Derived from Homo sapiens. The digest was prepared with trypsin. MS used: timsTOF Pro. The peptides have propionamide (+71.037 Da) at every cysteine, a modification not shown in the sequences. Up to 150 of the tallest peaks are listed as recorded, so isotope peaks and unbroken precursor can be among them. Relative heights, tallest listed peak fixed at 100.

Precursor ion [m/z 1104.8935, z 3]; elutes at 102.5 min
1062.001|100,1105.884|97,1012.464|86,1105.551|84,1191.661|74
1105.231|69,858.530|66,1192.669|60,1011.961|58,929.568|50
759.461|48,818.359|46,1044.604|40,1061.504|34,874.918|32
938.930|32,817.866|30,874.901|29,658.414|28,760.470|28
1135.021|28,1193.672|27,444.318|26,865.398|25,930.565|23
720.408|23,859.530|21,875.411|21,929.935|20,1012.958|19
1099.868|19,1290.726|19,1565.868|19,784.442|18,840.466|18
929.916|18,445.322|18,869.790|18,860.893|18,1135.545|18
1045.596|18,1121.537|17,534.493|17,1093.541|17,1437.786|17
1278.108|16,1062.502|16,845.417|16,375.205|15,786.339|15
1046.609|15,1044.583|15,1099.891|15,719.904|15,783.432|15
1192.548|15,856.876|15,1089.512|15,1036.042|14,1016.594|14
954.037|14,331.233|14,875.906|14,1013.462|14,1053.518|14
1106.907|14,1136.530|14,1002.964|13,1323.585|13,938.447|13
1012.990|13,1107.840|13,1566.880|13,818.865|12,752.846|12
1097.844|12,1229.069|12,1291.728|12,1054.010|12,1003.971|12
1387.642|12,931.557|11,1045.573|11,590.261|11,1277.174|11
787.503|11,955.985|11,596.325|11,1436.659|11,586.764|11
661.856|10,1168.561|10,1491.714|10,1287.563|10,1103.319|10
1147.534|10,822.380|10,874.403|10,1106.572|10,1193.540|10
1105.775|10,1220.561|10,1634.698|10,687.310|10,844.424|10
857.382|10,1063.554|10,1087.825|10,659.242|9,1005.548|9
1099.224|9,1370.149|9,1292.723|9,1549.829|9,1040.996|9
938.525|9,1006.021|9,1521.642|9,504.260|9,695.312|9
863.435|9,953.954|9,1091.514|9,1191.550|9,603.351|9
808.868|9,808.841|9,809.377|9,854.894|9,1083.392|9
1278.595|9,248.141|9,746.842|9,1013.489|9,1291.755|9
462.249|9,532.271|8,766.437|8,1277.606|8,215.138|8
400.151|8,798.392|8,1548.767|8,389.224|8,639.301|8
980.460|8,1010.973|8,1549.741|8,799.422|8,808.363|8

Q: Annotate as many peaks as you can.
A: y3 +IAK 331.233; y4 +I 444.318; y6 +DV 658.414; y7 +T 759.461; y8 +V 858.530; y9 +A 929.568; y10 +D 1044.583; y11 +F 1191.661; y11²⁺ 596.325; y12 +V 1290.726; y13 +F 1437.786; y14 +Q 1565.868; y14²⁺ 783.432; b7 844.424; b9 +CA 1089.512; b14 1634.698; b14²⁺ 817.866; b15²⁺ +I 874.403; b16²⁺ +Q 938.447; b17²⁺ +F 1011.961; b18²⁺ +V 1061.504; b19²⁺ +F 1135.021; b20²⁺ +D 1192.548; b22²⁺ +AV 1277.606; b26²⁺ 1491.714; b10-H2O²⁺ 586.764; b11-H2O 1287.563; b14-H2O²⁺ 808.841; b15-H2O²⁺ 865.398; b16-NH3²⁺ 929.916; b17-H2O²⁺ 1002.964; a2 215.138; precursor-NH3³⁺ 1099.224; int QFV 375.205; y7 13C 760.470; y8 13C 859.530; y9 13C 930.565; b17²⁺ 13C 1012.464; b17²⁺ 13C2 1012.958; b17²⁺ 13C3 1013.462; y11 13C 1192.669; y11 13C2 1193.672; b22²⁺ 13C 1278.108; y12 13C 1291.728; y12 13C2 1292.723; y14 13C 1566.880

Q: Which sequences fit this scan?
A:
  EIYTHVTCATDTNNIQFVFDAVTDVIIAK | 99%

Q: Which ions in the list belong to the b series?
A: b7, b9, b14, b15, b16, b17, b18, b19, b20, b22 and b26.

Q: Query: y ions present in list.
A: y3, y4, y6, y7, y8, y9, y10, y11, y12, y13 and y14.